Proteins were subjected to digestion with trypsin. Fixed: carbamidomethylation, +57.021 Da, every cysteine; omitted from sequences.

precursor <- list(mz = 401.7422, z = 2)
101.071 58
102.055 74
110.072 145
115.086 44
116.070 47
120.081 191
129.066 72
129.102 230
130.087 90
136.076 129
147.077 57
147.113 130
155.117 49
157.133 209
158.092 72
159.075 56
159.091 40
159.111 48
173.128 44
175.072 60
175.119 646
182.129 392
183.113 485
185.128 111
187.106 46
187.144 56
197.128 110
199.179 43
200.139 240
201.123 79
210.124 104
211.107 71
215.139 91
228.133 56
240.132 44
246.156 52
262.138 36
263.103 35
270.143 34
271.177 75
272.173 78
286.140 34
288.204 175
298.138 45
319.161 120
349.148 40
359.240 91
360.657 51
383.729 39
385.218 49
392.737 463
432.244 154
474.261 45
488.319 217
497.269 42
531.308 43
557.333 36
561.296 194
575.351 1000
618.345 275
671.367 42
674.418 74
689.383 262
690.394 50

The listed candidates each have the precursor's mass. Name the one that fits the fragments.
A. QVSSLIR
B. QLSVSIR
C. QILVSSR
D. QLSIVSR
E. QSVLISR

Choice A, QVSSLIR.

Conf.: very high
Fragment ions: 575.351 = y5 | 175.119 = y1 | 183.113 = internal-SL-H2O | 392.737 = parent-H2O^2 | 200.139 = a2 | 488.319 = y4 | 288.204 = y2 | 210.124 = b2-H2O | 201.123 = internal-SL | 271.177 = y2-NH3 | 674.418 = y6 | 158.092 = y1-NH3 | 211.107 = b2-NH3 | 175.072 = internal-SS | 101.071 = a1 | 147.077 = internal-SS-CO | 228.133 = b2 | 159.111 = internal-VS-CO | 187.106 = internal-VS | 298.138 = b3-NH3 | 173.128 = internal-SL-CO | 497.269 = b5-H2O